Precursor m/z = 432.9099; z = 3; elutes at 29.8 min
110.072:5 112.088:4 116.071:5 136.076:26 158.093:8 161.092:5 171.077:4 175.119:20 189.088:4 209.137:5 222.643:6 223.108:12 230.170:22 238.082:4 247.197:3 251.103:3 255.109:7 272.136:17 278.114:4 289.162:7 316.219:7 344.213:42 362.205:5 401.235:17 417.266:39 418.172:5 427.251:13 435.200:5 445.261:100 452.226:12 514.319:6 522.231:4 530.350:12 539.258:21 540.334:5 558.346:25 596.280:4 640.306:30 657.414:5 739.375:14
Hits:
1. [TMT6plex]-NTIVTSYNR - 99%
Modifications: a TMT 6/10/11-plex tag on the N-terminus
Molecular formula: C53[13C]4H94N15[15N]O18
Calculated mass: 1295.7037 Da
Share of listed intensity explained: 87%
Protein match: Aconitate hydratase, mitochondrial (Aco2, Q99KI0)
Position in protein: 466-474
Species: Mus musculus
Precursor neutral mass: 1295.708 Da
Annotation: 112.088 -> Imm-R-17, 136.076 -> Imm-Y, 158.093 -> y1-17, 161.092 -> TS-28 internal, 171.077 -> TS-18 internal, 175.119 -> y1, 189.088 -> TS internal, 223.108 -> SY-28 internal, 230.170 -> tag ion, 251.103 -> SY internal, 272.136 -> y2-17, 278.114 -> YN internal, 289.162 -> y2, 316.219 -> a1, 344.213 -> b1, 417.266 -> a2, 427.251 -> b2-18, 435.200 -> y3-17, 445.261 -> b2, 452.226 -> y3, 522.231 -> y4-17, 530.350 -> a3, 539.258 -> y4, 540.334 -> b3-18, 558.346 -> b3, 640.306 -> y5, 657.414 -> b4, 739.375 -> y6

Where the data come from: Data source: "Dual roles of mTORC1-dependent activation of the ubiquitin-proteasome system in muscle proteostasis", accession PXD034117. The sample material stems from Mus musculus. Recorded for this sample: material: skeletal muscle. Protease: trypsin. Instrument used: Q Exactive HF.